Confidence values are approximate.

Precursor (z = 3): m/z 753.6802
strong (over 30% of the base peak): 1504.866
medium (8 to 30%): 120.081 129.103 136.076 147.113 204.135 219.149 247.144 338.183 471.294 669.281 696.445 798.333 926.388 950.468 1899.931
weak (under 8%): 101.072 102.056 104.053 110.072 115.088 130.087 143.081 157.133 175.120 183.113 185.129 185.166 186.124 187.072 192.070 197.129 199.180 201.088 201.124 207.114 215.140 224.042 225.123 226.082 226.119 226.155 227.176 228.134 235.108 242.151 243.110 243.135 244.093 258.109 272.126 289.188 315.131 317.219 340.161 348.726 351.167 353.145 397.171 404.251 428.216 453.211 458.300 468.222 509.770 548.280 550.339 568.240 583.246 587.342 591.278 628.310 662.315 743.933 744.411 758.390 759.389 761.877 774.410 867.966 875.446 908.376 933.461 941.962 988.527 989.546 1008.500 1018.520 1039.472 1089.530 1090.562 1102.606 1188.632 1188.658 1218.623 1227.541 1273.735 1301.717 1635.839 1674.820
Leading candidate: YAENLALQEGMLQETDDYR
Match confidence: confident, 99%
Runners-up: none in contention
Chemical formula: C96H147N25O36S
Calculated monoisotopic mass: 2258.0161 Da
Precursor error: +1.2 ppm
Bond coverage: 13 of 18
Interpreted peaks: 101.072 Q immonium | 102.056 E immonium | 104.053 M immonium | 136.076 Y immonium | 175.120 y(1) | 207.114 a(2) | 235.108 b(2) | 315.131 AEN internal | 338.183 y(2) | 428.216 AENL internal | 453.211 y(3) | 568.240 y(4) | 591.278 b(5) | 662.315 b(6) | 669.281 y(5) | 798.333 y(6) | 908.376 y(7)-H2O | 926.388 y(7) | 1039.472 y(8) | 1089.530 b(10) | 1227.541 y(10)

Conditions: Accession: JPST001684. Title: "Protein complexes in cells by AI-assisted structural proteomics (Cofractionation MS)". Source organism: Bacillus subtilis subsp. subtilis str. 168. Sample conditions: strain: 168. Protease for the digest: trypsin. The instrument in this experiment was Q Exactive.